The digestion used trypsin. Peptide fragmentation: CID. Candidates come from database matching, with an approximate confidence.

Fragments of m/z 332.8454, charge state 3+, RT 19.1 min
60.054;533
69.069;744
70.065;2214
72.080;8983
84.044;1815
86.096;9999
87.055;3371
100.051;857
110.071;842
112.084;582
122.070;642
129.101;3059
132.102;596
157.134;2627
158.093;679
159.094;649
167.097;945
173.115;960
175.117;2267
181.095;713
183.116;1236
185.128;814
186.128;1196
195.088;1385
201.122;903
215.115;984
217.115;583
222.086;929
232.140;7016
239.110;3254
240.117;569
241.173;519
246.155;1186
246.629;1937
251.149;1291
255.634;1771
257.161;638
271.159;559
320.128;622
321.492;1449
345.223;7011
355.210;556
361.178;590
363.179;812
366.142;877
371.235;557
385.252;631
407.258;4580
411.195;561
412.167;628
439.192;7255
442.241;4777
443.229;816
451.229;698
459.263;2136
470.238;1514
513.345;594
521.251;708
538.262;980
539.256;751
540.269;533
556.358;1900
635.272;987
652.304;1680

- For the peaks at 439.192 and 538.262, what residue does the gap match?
  It works out to 99.070, which fits valine (V) (residue mass 99.068).

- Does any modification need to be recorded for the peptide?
  No, there is none to report.

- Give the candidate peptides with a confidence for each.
  THAEVNLGR
Probability correct: 99%

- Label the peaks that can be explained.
  immonium L/I 86.10
immonium V 72.08
b4 439.19
y2 232.14
y3 345.22
y4-NH3 442.24
immonium N 87.06
b2 239.11
y1 175.12
y4 459.26
immonium E-H2O 84.04
b6 652.30
b6-NH3 635.27
y2-NH3 215.12
b5 538.26
y3 2+ 173.12
immonium H 110.07
y1-NH3 158.09
a4 411.20
y5-NH3 2+ 271.16

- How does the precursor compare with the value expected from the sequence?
  Since the calculated m/z is 332.8456, the error works out to -0.5 ppm.

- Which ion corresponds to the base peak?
  The peak at m/z 86.096 is immonium L/I: the immonium ion of leucine or isoleucine.